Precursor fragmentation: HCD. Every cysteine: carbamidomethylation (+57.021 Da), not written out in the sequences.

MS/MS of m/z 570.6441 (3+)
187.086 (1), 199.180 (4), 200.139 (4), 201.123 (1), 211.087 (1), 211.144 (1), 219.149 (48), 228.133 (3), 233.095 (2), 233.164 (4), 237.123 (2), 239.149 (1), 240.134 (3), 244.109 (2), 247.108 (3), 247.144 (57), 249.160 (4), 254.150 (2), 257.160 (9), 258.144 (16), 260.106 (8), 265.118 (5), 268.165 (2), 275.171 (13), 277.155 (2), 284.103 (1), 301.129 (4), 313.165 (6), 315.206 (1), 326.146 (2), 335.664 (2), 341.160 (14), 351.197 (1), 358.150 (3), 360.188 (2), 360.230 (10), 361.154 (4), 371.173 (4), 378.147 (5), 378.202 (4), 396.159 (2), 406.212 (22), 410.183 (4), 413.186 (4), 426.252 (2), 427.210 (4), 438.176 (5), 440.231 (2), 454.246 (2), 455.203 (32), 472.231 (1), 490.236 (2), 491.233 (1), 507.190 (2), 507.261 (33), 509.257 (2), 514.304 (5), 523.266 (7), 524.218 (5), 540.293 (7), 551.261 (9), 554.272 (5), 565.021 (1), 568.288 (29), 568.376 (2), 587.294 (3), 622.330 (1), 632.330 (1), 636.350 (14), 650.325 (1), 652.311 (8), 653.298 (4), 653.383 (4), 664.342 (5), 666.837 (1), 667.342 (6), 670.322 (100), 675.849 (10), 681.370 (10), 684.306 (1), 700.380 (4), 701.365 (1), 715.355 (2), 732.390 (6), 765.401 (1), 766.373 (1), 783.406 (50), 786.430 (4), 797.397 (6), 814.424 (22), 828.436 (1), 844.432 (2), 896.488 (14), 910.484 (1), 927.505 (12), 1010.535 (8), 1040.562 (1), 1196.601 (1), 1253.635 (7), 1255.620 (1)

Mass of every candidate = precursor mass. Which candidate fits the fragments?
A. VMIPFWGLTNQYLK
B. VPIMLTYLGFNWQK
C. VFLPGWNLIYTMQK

Choice C, VFLPGWNLIYTMQK. For the b and y ions, the match counts are 0 for A, 1 for B and 18 for C.

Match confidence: 0.99
Identified fragments: {"200.139": "internal-NL-28", "211.144": "internal-LP", "219.149": "a2", "228.133": "internal-NL", "233.095": "internal-TM", "237.123": "internal-YT-28", "244.109": "internal-GW", "247.108": "internal-YT-18", "247.144": "b2", "249.160": "internal-IY-28", "257.160": "y2-18", "258.144": "y2-17", "260.106": "internal-MQ", "265.118": "internal-YT", "268.165": "internal-LPG", "275.171": "y2", "277.155": "internal-IY", "301.129": "internal-WN", "335.664": "y5^2+", "341.160": "internal-PGW", "358.150": "internal-GWN", "360.188": "internal-IYT-18", "360.230": "b3", "361.154": "internal-TMQ", "378.147": "internal-YTM-18", "378.202": "internal-IYT", "396.159": "internal-YTM", "406.212": "y3", "440.231": "y7-17^2+", "454.246": "internal-LPGW", "455.203": "internal-PGWN", "490.236": "y4-17", "507.261": "y4", "514.304": "b5", "524.218": "internal-YTMQ", "568.288": "internal-PGWNL", "652.311": "y5-18", "653.298": "y5-17", "666.837": "y11-18^2+", "670.322": "y5", "675.849": "y11^2+", "681.370": "internal-PGWNLI", "700.380": "b6", "732.390": "y12^2+", "765.401": "y6-18", "766.373": "y6-17", "783.406": "y6", "786.430": "a7", "797.397": "b7-17", "814.424": "b7", "896.488": "y7", "910.484": "b8-17", "927.505": "b8", "1010.535": "y8", "1196.601": "y9", "1253.635": "y10"}